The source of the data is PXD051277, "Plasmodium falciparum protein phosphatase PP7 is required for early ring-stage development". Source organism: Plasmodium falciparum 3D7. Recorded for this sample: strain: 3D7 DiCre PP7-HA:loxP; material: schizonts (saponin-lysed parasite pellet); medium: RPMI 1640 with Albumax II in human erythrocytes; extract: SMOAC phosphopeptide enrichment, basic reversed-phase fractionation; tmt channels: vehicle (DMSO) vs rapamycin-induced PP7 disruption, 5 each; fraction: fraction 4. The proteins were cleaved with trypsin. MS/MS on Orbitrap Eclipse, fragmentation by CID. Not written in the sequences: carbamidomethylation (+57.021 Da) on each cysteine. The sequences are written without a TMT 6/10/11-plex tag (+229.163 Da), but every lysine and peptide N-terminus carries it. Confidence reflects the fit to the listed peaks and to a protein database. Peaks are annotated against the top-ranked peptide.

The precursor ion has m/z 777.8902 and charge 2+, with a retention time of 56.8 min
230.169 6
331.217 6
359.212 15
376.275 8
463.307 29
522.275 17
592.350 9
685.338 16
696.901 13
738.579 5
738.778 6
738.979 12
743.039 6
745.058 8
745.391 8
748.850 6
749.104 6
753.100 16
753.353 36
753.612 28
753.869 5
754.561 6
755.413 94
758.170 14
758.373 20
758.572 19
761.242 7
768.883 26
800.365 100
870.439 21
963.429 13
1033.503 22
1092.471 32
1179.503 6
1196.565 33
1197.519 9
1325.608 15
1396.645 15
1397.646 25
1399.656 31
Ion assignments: b4 (800.365), y4 (755.413), y7 (1196.565), b6 (1092.471), y2 (463.307), precursor-H2O++ (768.883), y6 (1033.503), y5 (870.439), b2 (522.275), b3 (685.338), b1 (359.212), b5 (963.429), y3 (592.350), y1 (376.275), b7 (1179.503), a1 (331.217), cleaved tag (230.169)
Proposed sequence: EYYDYESK
How sure: confident, 99%
Precursor error: +0.2 ppm
Source protein: Nucleosome assembly protein (PF3D7_1203700, Q8I608)
Location: 52-59
Measured neutral mass: 1553.766 Da
Residues the ladder does not order: none